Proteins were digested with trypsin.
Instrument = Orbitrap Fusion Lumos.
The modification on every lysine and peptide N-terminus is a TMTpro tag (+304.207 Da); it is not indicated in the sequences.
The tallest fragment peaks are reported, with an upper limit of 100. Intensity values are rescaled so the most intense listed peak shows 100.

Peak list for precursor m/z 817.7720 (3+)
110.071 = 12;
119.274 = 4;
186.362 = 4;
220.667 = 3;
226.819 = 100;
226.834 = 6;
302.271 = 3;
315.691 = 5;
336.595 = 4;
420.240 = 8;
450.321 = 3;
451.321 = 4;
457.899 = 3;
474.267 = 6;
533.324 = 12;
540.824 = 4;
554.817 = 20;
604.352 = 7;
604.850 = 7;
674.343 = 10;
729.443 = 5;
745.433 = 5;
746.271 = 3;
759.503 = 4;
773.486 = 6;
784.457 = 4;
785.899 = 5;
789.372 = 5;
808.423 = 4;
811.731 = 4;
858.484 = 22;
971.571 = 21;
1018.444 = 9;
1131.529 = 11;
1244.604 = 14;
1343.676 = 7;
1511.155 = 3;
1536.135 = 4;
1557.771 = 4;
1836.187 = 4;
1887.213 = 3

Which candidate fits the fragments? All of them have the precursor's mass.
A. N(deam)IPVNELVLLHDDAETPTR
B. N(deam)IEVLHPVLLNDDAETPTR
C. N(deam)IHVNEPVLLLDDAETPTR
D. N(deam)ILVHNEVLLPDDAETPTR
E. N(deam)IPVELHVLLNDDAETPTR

E. b and y ions with a match: 6 for A, 11 for B, 5 for C, 5 for D and 14 for E.

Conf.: confident, 99%
Peak assignments: 110.071 (imm. H) | 420.240 (b1) | 474.267 (y4) | 533.324 (b2) | 554.817 (b7²⁺) | 604.352 (b8²⁺) | 604.850 (b8²⁺ isotope) | 674.343 (y6) | 729.443 (b4) | 789.372 (y7) | 858.484 (b5) | 971.571 (b6) | 1018.444 (y9) | 1131.529 (y10) | 1244.604 (y11) | 1343.676 (y12)